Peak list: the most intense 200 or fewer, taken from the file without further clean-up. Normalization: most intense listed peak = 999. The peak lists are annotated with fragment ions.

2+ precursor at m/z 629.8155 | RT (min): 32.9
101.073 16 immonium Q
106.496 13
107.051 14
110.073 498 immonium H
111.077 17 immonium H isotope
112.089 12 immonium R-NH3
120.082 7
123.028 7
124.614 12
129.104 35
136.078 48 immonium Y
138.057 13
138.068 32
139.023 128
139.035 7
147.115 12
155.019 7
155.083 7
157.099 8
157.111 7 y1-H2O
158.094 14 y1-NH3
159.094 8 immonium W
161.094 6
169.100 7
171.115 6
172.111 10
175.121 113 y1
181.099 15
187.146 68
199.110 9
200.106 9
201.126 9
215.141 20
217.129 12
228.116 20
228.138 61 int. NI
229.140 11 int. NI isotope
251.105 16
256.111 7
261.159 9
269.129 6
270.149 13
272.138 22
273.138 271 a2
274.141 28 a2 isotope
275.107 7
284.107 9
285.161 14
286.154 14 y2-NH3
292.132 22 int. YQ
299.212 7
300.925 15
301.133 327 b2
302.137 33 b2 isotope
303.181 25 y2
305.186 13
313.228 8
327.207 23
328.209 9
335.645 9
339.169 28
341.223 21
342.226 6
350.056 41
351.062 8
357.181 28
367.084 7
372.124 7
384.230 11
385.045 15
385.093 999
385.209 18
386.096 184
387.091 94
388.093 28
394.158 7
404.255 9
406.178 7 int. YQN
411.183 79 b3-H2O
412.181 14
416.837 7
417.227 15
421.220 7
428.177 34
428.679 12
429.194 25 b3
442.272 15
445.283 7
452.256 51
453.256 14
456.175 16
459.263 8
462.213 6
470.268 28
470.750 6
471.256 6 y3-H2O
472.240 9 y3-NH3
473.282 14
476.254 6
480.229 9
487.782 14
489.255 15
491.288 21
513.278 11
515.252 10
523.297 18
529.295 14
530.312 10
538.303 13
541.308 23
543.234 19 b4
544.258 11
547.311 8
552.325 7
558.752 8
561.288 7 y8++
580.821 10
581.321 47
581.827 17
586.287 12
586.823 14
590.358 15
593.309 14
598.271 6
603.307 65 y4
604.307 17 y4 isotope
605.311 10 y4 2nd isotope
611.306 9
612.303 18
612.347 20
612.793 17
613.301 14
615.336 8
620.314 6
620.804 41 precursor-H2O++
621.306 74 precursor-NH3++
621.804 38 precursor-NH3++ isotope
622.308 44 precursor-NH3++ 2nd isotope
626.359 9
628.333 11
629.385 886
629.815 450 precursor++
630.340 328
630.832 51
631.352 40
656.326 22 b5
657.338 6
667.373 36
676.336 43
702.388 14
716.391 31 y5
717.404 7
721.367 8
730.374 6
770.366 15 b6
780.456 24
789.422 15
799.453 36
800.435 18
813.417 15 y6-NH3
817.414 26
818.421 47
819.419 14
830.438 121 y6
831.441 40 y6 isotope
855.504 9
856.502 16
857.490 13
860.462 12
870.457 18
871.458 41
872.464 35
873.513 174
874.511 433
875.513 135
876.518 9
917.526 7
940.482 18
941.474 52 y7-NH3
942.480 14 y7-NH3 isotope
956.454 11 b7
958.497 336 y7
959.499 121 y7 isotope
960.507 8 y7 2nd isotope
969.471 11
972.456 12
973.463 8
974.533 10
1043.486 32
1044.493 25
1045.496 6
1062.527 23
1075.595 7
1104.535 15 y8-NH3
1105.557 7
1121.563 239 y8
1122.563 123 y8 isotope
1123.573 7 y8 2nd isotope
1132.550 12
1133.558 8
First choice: HYQNINWQR, 99%
Modified residues: none | Chemical formula: C56H79N19O15 | Calculated mass: 1257.6003 Da | Error: +12.8 ppm | Share of listed intensity explained: 39% | Cleavages seen: 8 of 8 | Organism: Leuconostoc gasicomitatum | Order not shown by the fragments: none

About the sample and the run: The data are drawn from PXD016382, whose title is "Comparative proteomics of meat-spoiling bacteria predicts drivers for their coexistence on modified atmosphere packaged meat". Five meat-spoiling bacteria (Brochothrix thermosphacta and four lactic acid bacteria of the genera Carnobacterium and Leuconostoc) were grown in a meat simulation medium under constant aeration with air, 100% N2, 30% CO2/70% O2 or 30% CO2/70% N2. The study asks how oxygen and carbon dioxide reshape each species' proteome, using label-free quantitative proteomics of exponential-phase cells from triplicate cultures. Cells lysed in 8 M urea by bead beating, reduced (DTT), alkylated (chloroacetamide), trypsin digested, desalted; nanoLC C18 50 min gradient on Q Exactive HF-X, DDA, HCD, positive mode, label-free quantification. Experimental condition: material: bacterial cells; medium: meat simulation medium; time: exponential growth phase. Digestion was done with trypsin. Instrument and fragmentation method: Q Exactive HF-X, HCD.